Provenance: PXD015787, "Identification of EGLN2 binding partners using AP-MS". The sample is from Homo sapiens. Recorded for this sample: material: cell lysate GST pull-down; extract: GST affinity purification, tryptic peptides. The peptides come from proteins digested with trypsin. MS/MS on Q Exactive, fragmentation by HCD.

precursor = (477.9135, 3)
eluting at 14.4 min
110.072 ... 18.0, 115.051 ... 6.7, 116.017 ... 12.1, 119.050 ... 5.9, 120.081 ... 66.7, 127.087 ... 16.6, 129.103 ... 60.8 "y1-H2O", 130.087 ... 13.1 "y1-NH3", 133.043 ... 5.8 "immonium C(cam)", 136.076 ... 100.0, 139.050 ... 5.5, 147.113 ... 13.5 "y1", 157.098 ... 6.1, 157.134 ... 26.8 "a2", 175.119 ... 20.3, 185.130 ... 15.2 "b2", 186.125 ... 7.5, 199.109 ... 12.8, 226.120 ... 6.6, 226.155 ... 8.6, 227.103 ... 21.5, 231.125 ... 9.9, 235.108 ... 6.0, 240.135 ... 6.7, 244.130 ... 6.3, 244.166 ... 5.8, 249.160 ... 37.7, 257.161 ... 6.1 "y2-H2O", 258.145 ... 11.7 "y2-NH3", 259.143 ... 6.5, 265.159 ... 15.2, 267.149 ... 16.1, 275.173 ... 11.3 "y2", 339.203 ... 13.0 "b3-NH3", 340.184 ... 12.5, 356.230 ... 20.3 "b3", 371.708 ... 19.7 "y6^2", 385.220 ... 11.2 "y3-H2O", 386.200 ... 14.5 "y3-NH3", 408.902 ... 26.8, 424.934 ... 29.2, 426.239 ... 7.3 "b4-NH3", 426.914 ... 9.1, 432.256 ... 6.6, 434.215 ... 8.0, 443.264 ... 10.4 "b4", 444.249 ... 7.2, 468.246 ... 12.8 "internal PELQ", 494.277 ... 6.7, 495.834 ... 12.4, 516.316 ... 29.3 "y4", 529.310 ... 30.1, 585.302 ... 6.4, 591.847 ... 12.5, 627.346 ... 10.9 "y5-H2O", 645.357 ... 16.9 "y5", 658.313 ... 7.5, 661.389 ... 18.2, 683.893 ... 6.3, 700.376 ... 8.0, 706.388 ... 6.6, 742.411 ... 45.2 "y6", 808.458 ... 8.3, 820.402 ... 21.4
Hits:
1) ALK[Carbamyl]SC[Carbamidomethyl]SPELQQK (about even, 60%)
2) [Carbamyl]-ALKSC[Carbamidomethyl]SPELQQK (less likely, 25%)
Taxon: Homo sapiens
Measured neutral mass: 1430.719 Da